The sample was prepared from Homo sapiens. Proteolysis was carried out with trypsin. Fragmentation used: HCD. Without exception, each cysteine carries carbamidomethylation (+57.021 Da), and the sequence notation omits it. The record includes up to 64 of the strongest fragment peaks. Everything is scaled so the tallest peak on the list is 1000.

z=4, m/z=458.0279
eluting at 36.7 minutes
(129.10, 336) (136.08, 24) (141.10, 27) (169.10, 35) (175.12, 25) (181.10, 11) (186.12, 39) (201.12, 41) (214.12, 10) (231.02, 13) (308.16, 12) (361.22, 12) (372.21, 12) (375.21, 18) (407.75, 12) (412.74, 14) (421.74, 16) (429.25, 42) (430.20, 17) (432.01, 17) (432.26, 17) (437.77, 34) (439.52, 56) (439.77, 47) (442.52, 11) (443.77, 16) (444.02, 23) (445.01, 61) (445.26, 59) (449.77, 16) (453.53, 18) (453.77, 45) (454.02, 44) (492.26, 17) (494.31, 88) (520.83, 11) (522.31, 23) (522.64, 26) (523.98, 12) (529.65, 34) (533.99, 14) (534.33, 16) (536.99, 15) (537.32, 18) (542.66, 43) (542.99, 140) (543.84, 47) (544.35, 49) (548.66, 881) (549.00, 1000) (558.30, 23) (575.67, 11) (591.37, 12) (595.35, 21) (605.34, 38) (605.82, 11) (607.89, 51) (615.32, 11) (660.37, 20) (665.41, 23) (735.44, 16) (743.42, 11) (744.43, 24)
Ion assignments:
175.12	y1
361.22	y3
492.26	y4
605.34	y5
437.77	y7^2
494.31	y8^2
543.84	y9^2
607.89	y10^2
665.41	y11^2
529.65	y13^3
548.66	y14^3
591.37	y15^3
443.77	y15^4
186.12	b2
615.32	b6
308.16	b6^2
743.42	b7
372.21	b7^2
421.74	b8^2
169.10	b2-17
412.74	b8-18^2
453.53	precursor-18^4
453.77	precursor-17^4
430.20	internal GTRD
444.02	y15^4 isotope
454.02	precursor-17^4 isotope
544.35	y9^2 isotope
549.00	y14^3 isotope
Sequence: GKGTRDKVLIRIMVSR - firm, 99%
Modified residues: none; Chemical formula: C78H145N27O21S; Theoretical neutral mass: 1828.0829 Da; Share of listed intensity explained: 68%; Bond coverage: 12 of 15; Neutral mass: 1828.082 Da; Residues whose order the peaks leave open: T4-R5, I10-R11, V14-S15